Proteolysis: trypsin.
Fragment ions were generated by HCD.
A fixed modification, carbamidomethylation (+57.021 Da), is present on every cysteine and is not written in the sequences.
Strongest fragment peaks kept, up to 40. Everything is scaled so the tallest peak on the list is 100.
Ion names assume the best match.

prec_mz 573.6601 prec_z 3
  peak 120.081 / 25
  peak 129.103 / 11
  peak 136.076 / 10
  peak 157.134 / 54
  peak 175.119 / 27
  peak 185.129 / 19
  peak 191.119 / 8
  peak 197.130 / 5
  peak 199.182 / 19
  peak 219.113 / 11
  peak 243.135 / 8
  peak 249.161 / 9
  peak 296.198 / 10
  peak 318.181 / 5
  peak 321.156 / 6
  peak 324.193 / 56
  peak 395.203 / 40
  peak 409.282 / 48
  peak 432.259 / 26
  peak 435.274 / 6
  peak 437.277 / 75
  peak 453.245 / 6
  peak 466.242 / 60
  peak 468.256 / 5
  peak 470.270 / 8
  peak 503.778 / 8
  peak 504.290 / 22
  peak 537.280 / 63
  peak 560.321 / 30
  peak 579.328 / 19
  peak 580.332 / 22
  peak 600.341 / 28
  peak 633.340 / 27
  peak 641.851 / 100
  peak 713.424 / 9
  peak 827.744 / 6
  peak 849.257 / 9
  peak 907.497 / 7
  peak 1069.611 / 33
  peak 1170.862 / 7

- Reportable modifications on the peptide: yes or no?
  Yes. To report: cyclisation to pyroglutamate on the N-terminus.

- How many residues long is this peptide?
  15 residues in total.

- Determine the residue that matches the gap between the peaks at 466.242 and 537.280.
  The gap equals 71.038 and corresponds to alanine (A), which has a residue mass of 71.037.

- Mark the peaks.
  175.119 (y1 +R), 395.203 (y3 +GY), 466.242 (y4 +A), 537.280 (y5 +A), 468.256 (y8 2+ +REL), 503.778 (y9 2+ +A), 560.321 (y10 2+ +L), 641.851 (y11 2+ +Y), 324.193 (b3 +[Gln->pyro-Glu]-QVL), 437.277 (b4 +I), 600.341 (b5 +Y), 713.424 (b6 +L), 1069.611 (b9 +ARE), 321.156 (y2-NH3), 633.340 (y6-NH3), 296.198 (a3), 409.282 (a4), 157.134 (int LA-CO), 185.129 (int LA), 243.135 (int EL), 136.076 (immonium Y)

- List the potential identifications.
  [Gln->pyro-Glu]-QVLIYLARELAAGYR
Confidence: 0.99
Not ruled out: n/a

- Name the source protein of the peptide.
  Carboxypeptidase D (CPD, O75976), residues 147 to 161.

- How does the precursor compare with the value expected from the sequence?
  The expected m/z is 573.6578, making the error +4.0 ppm.

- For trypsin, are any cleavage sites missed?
  Total missed: 1 (after R8).